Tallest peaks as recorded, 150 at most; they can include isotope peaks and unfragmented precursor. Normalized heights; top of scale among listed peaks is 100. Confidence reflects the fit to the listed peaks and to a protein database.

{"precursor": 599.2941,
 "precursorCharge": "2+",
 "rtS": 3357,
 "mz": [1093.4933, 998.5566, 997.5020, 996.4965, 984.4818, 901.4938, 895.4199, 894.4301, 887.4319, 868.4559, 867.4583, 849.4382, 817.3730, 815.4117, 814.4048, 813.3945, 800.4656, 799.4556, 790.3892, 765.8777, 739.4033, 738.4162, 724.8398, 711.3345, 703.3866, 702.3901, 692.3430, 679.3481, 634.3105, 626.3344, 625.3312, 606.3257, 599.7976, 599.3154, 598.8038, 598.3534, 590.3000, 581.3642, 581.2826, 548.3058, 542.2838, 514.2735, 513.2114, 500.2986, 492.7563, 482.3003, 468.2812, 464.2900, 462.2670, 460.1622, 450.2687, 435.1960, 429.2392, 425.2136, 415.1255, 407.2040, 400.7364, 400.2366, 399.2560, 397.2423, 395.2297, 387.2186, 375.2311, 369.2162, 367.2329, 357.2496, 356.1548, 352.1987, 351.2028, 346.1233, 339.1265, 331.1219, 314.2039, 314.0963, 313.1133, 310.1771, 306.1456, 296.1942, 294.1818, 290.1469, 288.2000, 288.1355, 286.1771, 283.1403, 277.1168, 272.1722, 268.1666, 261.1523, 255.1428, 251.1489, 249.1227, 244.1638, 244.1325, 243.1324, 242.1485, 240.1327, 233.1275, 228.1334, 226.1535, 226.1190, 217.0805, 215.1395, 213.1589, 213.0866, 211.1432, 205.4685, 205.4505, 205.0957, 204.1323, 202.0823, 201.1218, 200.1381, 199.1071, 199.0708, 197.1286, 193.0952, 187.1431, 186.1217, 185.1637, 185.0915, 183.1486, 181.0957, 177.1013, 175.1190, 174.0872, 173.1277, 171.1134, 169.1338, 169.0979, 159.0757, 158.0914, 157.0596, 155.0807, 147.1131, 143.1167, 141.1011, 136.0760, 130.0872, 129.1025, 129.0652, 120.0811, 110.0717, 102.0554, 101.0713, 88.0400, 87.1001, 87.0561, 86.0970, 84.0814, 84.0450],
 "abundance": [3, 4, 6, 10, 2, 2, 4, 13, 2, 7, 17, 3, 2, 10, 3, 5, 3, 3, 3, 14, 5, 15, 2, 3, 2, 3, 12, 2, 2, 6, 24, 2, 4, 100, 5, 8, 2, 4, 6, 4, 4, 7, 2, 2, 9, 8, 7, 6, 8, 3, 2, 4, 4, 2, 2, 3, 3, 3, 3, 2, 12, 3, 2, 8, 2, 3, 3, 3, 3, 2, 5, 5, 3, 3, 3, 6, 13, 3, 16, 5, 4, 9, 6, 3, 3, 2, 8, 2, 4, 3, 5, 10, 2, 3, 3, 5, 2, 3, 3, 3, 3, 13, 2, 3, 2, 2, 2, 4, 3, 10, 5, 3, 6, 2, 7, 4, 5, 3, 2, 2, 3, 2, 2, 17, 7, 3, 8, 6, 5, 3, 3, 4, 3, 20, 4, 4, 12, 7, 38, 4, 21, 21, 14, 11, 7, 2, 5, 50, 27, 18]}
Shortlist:
  NSEEIYSSLR (0.99)
Matched intensity: 25%
Bonds covered: 8 of 9
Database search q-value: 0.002
Source protein: CLIP-associating protein 1 (CLASP1, Q7Z460)
Protein positions: 1174-1183
Termini: one end was not made by the enzyme
Peak assignments:
ion	m/z
y1 +R	175.1190
y2 +L	288.2000
y3 +S	375.2311
y4 +S	462.2670
y5 +Y	625.3312
y6 +I	738.4162
y7 +E	867.4583
y8 +E	996.4965
b2 +NS	202.0823
b3 +E	331.1219
b4 +E	460.1622
y1-17	158.0914
y7-18	849.4382
b3-18	313.1133
b3-17	314.0963
a1	87.0561
a2	174.0872
internal SEE	346.1233
imm. E-18	84.0450
imm. L/I	86.0970
imm. E	102.0554
imm. Y	136.0760
imm. L/I iso1	87.1001
y5 iso1	626.3344
y7 iso1	868.4559
y8 iso1	997.5020

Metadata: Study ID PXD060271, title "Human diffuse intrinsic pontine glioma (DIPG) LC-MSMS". The sample was taken from Homo sapiens. Conditions of this sample: material: cells; extract: anti-Flag immunoprecipitation. Proteolytic enzyme: trypsin. The peptide ions were fragmented by HCD; the mass spectrometer was Q Exactive HF.